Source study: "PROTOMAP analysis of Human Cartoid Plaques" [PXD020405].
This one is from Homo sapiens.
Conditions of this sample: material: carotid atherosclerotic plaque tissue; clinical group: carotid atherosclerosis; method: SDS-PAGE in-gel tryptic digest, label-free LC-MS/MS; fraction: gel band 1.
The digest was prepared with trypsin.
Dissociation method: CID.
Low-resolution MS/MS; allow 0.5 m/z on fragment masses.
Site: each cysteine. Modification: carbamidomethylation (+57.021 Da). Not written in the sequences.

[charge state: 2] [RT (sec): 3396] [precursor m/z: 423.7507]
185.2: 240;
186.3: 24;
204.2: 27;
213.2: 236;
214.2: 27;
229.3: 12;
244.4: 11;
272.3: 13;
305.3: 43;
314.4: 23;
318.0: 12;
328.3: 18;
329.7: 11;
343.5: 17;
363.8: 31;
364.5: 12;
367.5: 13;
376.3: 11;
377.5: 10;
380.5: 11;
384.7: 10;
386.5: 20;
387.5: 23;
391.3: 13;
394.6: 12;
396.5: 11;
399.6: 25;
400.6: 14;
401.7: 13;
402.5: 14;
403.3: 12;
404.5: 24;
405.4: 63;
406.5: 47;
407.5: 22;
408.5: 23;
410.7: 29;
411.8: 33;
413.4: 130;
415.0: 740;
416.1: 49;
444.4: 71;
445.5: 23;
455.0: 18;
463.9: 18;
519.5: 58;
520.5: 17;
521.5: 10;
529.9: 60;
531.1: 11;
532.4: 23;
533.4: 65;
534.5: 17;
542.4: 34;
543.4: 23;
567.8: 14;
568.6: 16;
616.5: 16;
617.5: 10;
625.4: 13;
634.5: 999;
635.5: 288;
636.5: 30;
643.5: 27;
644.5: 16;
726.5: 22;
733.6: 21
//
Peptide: VITKEEK
Match confidence: moderate
Neutral mass: 845.487 Da
Fragment ions: 634.5: y5, 415.0: precursor-H2O^2+, 635.5: y5 13C, 185.2: a2, 213.2: b2, 533.4: y4, 405.4: y3, 314.4: b3, 534.5: y4 13C